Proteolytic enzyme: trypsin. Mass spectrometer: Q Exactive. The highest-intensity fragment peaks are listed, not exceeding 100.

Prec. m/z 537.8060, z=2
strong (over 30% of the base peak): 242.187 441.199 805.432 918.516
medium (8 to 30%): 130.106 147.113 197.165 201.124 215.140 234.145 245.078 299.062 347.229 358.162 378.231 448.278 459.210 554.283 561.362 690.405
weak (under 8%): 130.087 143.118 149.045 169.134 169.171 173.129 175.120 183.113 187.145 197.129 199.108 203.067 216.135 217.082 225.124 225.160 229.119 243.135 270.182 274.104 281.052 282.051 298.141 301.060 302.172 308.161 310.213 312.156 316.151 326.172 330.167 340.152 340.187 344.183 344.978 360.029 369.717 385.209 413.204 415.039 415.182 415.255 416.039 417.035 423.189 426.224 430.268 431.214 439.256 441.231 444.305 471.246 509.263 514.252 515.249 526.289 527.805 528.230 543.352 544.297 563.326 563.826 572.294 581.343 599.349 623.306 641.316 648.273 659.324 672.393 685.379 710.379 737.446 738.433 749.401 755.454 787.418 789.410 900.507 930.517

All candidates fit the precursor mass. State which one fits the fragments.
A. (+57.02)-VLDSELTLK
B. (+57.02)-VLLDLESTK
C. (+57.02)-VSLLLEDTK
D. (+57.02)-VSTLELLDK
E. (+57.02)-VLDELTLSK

(+57.02)-VLDELTLSK, candidate E.

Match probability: 90%
Peak labels:
y1-NH3: 130.087
y1: 147.113
int. LS-CO: 173.129
int. LS-H2O: 183.113
int. LT-CO: 187.145
int. LT-H2O: 197.129
int. LS: 201.124
int. LT: 215.140
y2-H2O: 216.135
int. DE-CO: 217.082
int. EL-H2O: 225.124
int. LD: 229.119
y2: 234.145
a2: 242.187
int. EL: 243.135
int. DE: 245.078
b2: 270.182
int. TLS: 302.172
int. ELT-H2O: 326.172
int. LDE-H2O: 340.152
int. ELT: 344.183
y3: 347.229
int. LDE: 358.162
b3: 385.209
int. LTLS: 415.255
y4-H2O: 430.268
y4: 448.278
int. DELT: 459.210
int. LDEL: 471.246
b4: 514.252
y5-H2O: 543.352
y5: 561.362
y6-H2O: 672.393
y6: 690.405
b6-H2O: 710.379
y7-H2O: 787.418
y7: 805.432
y8-H2O: 900.507
y8: 918.516